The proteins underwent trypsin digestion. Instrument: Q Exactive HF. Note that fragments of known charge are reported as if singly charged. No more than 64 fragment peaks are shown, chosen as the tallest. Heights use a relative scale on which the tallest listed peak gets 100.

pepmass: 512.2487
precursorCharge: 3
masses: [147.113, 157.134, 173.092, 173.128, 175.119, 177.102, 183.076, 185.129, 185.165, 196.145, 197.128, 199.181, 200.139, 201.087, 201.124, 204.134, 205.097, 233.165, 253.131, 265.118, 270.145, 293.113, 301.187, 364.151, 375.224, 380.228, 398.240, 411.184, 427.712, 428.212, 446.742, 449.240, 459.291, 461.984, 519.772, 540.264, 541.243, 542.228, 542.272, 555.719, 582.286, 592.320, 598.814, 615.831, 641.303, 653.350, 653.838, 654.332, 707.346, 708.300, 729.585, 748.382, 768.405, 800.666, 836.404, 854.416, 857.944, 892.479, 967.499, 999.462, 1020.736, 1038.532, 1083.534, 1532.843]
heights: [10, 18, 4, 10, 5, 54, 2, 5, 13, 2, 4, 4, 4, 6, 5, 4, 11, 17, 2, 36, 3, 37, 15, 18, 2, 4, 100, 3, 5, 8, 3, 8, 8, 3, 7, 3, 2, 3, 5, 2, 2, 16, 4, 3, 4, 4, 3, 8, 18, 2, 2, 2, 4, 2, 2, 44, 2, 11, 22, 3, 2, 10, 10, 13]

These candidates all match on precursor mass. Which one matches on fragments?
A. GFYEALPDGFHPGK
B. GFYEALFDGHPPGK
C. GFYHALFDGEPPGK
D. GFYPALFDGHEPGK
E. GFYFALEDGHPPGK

Result: B, GFYEALFDGHPPGK. The number of matched b and y ions is 9 for A, 12 for B, 6 for C, 4 for D and 8 for E.

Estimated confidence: secure, 99%
Ion assignments:
398.240 y4
177.102 a2
854.416 y8
293.113 internal YE
265.118 internal YE-CO
967.499 y9
364.151 internal YEA
157.134 internal AL-CO
707.346 y7
592.320 y6
301.187 y3
205.097 b2
147.113 y1
1038.532 y10
519.772 y10(2+)
201.087 internal EA
185.129 internal AL
427.712 y8(2+)
173.092 internal EA-CO
380.228 y4-H2O
204.134 y2
836.404 y8-H2O
183.076 internal EA-H2O